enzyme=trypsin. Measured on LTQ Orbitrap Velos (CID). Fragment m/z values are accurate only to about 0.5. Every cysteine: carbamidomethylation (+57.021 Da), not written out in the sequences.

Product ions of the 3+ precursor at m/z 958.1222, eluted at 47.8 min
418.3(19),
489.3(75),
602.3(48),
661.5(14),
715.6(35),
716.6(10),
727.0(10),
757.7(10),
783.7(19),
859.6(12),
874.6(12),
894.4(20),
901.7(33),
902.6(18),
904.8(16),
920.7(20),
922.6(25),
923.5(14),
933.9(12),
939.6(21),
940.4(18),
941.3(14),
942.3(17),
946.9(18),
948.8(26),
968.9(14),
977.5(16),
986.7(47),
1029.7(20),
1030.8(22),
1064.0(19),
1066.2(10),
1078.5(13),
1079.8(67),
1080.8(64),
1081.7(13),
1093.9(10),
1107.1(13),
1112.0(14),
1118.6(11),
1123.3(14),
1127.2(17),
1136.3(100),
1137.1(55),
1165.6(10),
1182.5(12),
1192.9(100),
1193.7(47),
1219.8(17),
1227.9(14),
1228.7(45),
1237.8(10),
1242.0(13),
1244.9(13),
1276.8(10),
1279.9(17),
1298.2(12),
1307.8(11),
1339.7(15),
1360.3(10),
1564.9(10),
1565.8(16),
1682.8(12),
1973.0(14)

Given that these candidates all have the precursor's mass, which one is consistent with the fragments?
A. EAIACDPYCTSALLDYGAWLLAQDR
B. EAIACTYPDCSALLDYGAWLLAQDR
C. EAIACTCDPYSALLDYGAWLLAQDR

Answer: A
The matched b and y ions number 16 for A, 12 for B and 12 for C.

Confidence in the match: 90%
Interpreted peaks:
ion	m/z
y3	418.3
y4	489.3
y5	602.3
b12-H2O^2	661.5
y6	715.6
y6 13C	716.6
b13^2	727.0
b7	757.7
b14^2	783.7
y7	901.7
y7 13C	902.6
b8	920.7
b16^2	922.6
b17-H2O^2	942.3
b18^2	986.7
y9	1029.7
b19^2	1079.8
y19^2	1107.1
b20-H2O^2	1127.2
b20^2	1136.3
y10 or b21^2	1192.9
y21^2	1244.9
y11	1307.8
b12	1339.7
b14	1565.8